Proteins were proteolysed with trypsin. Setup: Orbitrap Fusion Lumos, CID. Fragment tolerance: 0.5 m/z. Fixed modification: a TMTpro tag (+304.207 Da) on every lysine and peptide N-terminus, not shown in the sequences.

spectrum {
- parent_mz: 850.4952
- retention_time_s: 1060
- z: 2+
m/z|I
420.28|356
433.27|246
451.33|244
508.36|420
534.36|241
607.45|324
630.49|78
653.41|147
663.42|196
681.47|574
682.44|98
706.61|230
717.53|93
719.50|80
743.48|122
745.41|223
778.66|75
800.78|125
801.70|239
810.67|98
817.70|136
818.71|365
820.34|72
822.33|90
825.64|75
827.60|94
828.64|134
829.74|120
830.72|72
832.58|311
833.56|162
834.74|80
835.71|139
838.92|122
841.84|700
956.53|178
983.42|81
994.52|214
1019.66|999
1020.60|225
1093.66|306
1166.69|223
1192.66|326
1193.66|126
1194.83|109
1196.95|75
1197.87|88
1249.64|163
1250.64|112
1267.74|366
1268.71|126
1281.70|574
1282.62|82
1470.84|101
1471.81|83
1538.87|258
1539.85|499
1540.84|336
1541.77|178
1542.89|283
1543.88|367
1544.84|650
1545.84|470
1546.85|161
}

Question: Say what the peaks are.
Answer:
ion	m/z
b1	433.27
y1	451.33
y2	508.36
b2	534.36
y3	607.45
a3	653.41
b3-H2O	663.42
b3	681.47
b3+i	682.44
y4	706.61
b4	778.66
precursor-H2O(2+)	841.84
b6	994.52
y7	1019.66
y7+i	1020.60
b7	1093.66
y8	1166.69
b8	1192.66
b8+i	1193.66
b9	1249.64
b9+i	1250.64
y9	1267.74
y9+i	1268.71

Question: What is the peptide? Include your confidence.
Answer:
#1 QTFPSEVVGK, almost certain, 99%

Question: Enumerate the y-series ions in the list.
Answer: y1, y2, y3, y4, y7, y8 and y9.

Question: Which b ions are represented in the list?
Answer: b1, b2, b3, b4, b6, b7, b8 and b9.